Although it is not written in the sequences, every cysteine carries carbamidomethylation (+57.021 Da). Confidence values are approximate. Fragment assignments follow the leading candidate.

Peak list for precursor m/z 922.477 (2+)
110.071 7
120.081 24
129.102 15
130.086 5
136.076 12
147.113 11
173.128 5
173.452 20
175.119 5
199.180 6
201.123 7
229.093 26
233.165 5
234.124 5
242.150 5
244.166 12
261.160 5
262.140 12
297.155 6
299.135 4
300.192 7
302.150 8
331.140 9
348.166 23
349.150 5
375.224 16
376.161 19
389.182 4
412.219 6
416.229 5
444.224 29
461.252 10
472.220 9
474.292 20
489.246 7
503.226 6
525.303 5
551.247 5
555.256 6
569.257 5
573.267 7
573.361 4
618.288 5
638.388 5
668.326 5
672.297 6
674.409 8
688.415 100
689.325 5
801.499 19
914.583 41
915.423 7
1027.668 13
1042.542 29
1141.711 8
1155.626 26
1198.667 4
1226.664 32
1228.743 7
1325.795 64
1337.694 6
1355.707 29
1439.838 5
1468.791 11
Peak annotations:
  147.113 y1 +K
  262.140 y2 +D
  375.224 y3 +L
  474.292 y4 +V
  573.361 y5 +V
  674.409 y6 +T
  1042.542 y10
  1155.626 y11 +L
  1226.664 y12 +A
  1355.707 y13 +E
  1468.791 y14 +L
  229.093 b3 +GGN
  376.161 b4 +F
  489.246 b5 +L
  618.288 b6 +E
  689.325 b7 +A
  129.102 y1-H2O
  130.086 y1-NH3
  1337.694 y13-H2O
  472.220 b5-NH3
  672.297 b7-NH3
  348.166 a4
  461.252 a5
  300.192 internal TVV
  120.081 imm(F)
Suggested sequence: GGNFLEALN[Ammonia-loss]GVDTVVLDK (confidence 70%)

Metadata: The study's record names Sulfurospirillum multivorans and Sulfurospirillum cavolei NBRC 109482. Experimental condition: material: cells; extract: crude extract, short SDS gel cleanup. The enzyme used for digestion was trypsin. Instrument and fragmentation method: Orbitrap Fusion, HCD.